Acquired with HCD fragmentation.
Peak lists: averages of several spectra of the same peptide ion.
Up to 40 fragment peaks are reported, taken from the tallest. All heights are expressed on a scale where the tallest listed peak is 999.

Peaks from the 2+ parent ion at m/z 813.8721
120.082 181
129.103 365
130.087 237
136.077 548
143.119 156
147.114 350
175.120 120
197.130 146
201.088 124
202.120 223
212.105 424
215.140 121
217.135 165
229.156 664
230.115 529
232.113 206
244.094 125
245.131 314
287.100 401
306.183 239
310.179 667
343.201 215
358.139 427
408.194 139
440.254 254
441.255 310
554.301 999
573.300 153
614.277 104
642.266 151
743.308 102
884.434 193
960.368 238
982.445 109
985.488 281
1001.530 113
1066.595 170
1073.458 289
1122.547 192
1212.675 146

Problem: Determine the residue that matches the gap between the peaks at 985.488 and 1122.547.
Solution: The gap amounts to 137.059; the matching residue is histidine (H) at residue mass 137.059.

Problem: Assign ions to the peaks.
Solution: 147.114 [y1]; 310.179 [y2]; 554.301 [y4]; 884.434 [y7]; 985.488 [y8]; 1122.547 [y9]; 287.100 [b3]; 358.139 [b4]; 642.266 [b6]; 743.308 [b7]; 960.368 [b9]; 1073.458 [b10]; 129.103 [y1-H2O]; 130.087 [y1-NH3]; 614.277 [a6]; 201.088 [EA internal]; 217.135 [PF-CO internal]; 245.131 [PF internal]; 408.194 [PFY internal]; 120.082 [immonium F]; 136.077 [immonium Y]

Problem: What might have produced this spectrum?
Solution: (carb)-GGEAFHTGC(cam)IPFYK
Conf.: very high
Runners-up: -

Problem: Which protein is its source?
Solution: Ribonucleoside-diphosphate reductase 1 subunit alpha (nrdA, P00452), residues 270 to 283.